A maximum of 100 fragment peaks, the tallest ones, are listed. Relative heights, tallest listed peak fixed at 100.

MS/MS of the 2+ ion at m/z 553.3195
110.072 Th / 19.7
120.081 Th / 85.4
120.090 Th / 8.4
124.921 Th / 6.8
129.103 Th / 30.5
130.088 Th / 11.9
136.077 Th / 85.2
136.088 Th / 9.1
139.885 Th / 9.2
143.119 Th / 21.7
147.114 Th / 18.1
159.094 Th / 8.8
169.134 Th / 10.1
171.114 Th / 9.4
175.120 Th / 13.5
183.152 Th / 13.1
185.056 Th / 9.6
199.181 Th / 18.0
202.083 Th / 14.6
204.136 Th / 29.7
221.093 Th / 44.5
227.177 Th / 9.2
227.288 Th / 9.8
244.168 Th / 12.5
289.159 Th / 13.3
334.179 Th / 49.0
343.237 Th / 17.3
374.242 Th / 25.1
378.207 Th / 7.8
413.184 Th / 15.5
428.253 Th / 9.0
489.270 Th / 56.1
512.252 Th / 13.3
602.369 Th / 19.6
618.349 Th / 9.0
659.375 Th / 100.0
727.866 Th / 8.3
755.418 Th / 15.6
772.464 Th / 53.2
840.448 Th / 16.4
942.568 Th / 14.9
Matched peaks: [(659.375, "y7"), (136.077, "imm. Y"), (489.270, "y5"), (772.464, "y8"), (334.179, "b3"), (221.093, "b2"), (129.103, "y1-H2O"), (204.136, "y2"), (374.242, "y4"), (143.119, "int GL-CO"), (147.114, "y1"), (199.181, "int LI-CO"), (942.568, "y10"), (130.088, "y1-NH3"), (171.114, "int GL"), (227.177, "int LI")]
Matches:
  YGLIGLN(deam)GIGK - 99%
Molecular formula: C51H84N12O15
Calculated mass: 1104.6179 Da
Precursor mass error: +5.9 ppm
Explained intensity: 61%
Residues the ladder does not order: G5-L6, G8-I9

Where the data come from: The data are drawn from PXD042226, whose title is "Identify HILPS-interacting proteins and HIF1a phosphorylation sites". Organism: Homo sapiens. Conditions of this sample: material: RNA pull-down eluate; treatment: bait: biotinylated sense HILPS RNA. Digest: trypsin. The instrument in this experiment was Q Exactive; ions were fragmented by HCD.